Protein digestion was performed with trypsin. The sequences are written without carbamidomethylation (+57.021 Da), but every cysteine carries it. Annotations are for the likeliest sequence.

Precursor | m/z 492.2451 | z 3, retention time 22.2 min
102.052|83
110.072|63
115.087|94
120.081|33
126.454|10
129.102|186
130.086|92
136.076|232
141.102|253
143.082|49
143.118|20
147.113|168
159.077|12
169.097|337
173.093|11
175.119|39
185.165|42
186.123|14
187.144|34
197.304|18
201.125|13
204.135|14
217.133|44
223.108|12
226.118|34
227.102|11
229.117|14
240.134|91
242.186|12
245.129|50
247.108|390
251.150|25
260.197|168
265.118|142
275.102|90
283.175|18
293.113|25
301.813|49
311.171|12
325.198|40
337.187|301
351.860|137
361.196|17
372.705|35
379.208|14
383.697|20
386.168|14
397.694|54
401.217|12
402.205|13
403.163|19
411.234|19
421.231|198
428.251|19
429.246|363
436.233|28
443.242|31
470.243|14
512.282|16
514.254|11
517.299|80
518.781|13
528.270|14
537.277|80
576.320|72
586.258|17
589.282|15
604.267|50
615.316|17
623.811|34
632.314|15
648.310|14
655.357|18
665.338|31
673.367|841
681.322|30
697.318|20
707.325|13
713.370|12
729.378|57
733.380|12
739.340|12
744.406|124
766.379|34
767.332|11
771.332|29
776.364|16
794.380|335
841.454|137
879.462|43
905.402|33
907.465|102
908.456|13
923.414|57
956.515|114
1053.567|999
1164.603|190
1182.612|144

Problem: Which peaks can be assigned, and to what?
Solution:
- y1, 147.113
- y2, 260.197
- y5, 517.299
- y7, 729.378
- y8^2, 443.242
- y9, 956.515
- y10, 1053.567
- y10^3, 351.860
- y11, 1182.612
- b2, 293.113
- y1-18, 129.102
- y1-17, 130.086
- y2-18, 242.186
- y4-18, 428.251
- y11-18, 1164.603
- b2-18, 275.102
- a2, 265.118
- internal PAR, 325.198
- internal PARPD, 537.277
- immonium Y, 136.076

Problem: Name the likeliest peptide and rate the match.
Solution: EYEPARPDAGELK
Confidence: very strong
Further peaks fit a co-eluting peptide: AAPAPFPQGK, charge 2, m/z 492.27; its peaks: b2 143.082, y2 204.135, b3 240.134, b4 311.171, y4 429.246, y6 673.367, y7 744.406, y8 841.454